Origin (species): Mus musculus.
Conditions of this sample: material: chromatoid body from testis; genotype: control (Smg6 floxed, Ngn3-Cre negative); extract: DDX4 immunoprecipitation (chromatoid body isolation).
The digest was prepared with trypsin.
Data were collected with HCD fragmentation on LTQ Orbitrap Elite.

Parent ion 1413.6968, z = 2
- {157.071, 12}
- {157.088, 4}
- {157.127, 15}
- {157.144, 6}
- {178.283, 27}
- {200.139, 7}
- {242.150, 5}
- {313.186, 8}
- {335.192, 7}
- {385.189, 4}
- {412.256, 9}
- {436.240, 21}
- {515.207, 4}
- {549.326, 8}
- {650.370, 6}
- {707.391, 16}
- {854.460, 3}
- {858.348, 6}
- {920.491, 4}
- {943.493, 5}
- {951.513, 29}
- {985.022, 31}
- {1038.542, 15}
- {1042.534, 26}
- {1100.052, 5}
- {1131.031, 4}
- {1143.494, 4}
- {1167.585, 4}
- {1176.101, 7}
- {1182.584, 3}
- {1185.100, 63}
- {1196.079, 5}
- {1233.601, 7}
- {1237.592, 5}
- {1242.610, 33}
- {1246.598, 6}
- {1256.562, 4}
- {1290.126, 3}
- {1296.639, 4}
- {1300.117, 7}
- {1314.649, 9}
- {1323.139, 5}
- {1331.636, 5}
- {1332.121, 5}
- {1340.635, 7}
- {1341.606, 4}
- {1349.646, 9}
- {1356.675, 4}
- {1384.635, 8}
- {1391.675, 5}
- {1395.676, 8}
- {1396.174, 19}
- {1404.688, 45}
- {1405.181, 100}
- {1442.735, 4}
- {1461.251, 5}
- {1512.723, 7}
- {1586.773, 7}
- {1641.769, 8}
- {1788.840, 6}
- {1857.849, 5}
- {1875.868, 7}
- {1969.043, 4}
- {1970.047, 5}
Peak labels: 335.192: y3 | 436.240: y4 | 549.326: y5 | 650.370: y6 | 707.391: y7 | 854.460: y8 | 951.513: y9 | 1038.542: y10 | 1314.649: y12 | 1442.735: y13 | 920.491: y16^2+ | 1969.043: y17 | 985.022: y17^2+ | 1042.534: y18^2+ | 1100.052: y19^2+ | 1185.100: y21^2+ | 1242.610: y22^2+ | 1300.117: y23^2+ | 1356.675: y24^2+ | 515.207: b5 | 858.348: b8 | 1143.494: b10 | 1256.562: b11 | 1384.635: b12 | 1512.723: b13 | 1641.769: b14 | 1788.840: b15 | 1875.868: b16 | 1196.079: b21^2+ | 1246.598: b22^2+ | 1290.126: b23^2+ | 1340.635: b24^2+ | 1167.585: y11-18 | 1296.639: y12-18 | 1176.101: y21-18^2+ | 1233.601: y22-18^2+ | 1857.849: b16-18 | 1131.031: b20-17^2+ | 1237.592: b22-18^2+ | 1331.636: b24-18^2+ | 1332.121: b24-17^2+ | 200.139: a2 | 1404.688: parent-18^2+ | 1405.181: parent-17^2+ | 242.150: int(LQ) | 1970.047: y17 13C
First choice: NLDDGIDDERLQKEFSPFGTITSTK
Probability: 99%
Monoisotopic mass: 2825.3719 Da
Precursor mass error: +2.5 ppm
Bonds covered: 24 of 24
Observed mass: 2825.379 Da